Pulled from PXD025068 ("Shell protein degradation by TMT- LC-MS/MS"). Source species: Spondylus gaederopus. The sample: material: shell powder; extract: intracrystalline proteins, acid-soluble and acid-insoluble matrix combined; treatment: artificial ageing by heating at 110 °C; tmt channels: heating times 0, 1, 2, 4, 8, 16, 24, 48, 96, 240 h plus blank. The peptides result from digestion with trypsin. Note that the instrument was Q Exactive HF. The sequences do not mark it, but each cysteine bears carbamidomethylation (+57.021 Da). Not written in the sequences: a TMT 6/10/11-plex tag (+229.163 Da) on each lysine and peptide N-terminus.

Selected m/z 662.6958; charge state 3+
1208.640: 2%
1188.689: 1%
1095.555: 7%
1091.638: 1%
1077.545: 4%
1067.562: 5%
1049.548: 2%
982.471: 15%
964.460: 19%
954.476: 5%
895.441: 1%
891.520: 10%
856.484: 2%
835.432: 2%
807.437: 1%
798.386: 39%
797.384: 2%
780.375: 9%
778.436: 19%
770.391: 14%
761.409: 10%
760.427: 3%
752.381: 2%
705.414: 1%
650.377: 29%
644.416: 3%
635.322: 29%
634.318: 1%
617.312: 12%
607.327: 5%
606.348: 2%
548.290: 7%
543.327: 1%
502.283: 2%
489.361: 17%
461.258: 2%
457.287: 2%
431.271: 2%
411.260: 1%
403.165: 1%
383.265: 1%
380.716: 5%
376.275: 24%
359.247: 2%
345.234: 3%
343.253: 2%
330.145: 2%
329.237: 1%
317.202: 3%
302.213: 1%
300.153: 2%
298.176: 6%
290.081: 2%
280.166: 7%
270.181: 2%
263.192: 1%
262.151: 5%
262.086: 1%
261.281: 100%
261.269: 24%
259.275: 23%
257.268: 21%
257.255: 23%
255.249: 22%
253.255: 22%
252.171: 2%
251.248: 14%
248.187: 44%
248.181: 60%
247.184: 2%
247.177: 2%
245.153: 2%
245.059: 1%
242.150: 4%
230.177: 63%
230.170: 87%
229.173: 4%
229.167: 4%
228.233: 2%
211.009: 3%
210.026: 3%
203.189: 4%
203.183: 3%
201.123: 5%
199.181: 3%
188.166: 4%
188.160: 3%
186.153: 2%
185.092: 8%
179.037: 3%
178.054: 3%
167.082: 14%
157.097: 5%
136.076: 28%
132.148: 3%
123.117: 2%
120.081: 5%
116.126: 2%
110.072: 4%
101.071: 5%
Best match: SSGSSYPSLLQ[+0.9840]CLK [90%]
Molecular formula: C81[13C]8H146N18[15N]2O28S | Calculated mass: 1985.0545 Da | Explained intensity: 40% | Neutral mass: 1985.066 Da
Assignments: 376.275: y1+; 489.361: y2+; 778.436: y4+; 891.520: y5+; 1091.638: y7+; 1188.689: y8+; 835.432: y13++; 317.202: b1+; 461.258: b3+; 548.290: b4+; 635.322: b5+; 798.386: b6+; 895.441: b7+; 982.471: b8+; 1095.555: b9+; 1208.640: b10+; 359.247: y1-NH3+; 760.427: y4-H2O+; 761.409: y4-NH3+; 617.312: b5-H2O+; 780.375: b6-H2O+; 964.460: b8-H2O+; 1077.545: b9-H2O+; 607.327: a5+; 770.391: a6+; 954.476: a8+; 1067.562: a9+; 280.166: internal PSL-H2O; 298.176: internal PSL; 403.165: internal LQ[+0.9840]C; 411.260: internal PSLL; 136.076: imm. Y; 230.170: tag ion